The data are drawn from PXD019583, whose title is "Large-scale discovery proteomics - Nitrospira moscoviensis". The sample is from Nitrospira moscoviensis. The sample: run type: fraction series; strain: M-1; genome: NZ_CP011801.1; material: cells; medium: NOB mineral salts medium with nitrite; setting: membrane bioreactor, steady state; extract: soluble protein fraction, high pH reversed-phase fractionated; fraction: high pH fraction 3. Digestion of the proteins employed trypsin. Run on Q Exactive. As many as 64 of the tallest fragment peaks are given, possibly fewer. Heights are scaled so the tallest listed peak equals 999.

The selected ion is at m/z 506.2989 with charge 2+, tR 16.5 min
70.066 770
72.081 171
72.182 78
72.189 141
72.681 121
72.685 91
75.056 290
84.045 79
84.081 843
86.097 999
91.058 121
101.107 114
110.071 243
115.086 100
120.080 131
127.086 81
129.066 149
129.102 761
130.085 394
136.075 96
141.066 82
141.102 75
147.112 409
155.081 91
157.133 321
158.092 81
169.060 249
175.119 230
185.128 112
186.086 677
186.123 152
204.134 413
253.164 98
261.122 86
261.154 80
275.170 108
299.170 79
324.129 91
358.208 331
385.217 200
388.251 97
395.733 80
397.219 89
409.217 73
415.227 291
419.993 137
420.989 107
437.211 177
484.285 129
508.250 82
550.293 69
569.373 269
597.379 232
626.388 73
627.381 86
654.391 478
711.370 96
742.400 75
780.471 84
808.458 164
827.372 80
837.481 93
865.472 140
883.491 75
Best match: IRDVIGPGGK (confidence 0.99)
Mods: none; Calculated monoisotopic mass: 1010.5873 Da; Precursor mass error: -4.0 ppm; Protein: Polyribonucleotide nucleotidyltransferase (pnp, A0A0K2GJQ2); Residues: 563-572; Protein's organism: Nitrospira moscoviensis; Precursor neutral mass: 1010.583 Da; Order taken from the database: I1-R2
Annotated peaks:
| m/z | ion |
|---|---|
| 70.066 | immonium P |
| 72.081 | immonium V |
| 84.081 | immonium K-17 |
| 86.097 | immonium L/I |
| 101.107 | immonium K |
| 127.086 | int. GP-28 |
| 129.102 | y1-18 |
| 130.085 | y1-17 |
| 147.112 | y1 |
| 155.081 | int. GP |
| 186.123 | y2-18 |
| 204.134 | y2 |
| 253.164 | b2-17 |
| 261.154 | y3 |
| 358.208 | y4 |
| 385.217 | b3 |
| 395.733 | b8-18(2+) |
| 415.227 | y5 |
| 484.285 | b4 |
| 627.381 | y7 |
| 654.391 | b6 |
| 742.400 | y8 |
| 780.471 | a8 |
| 808.458 | b8 |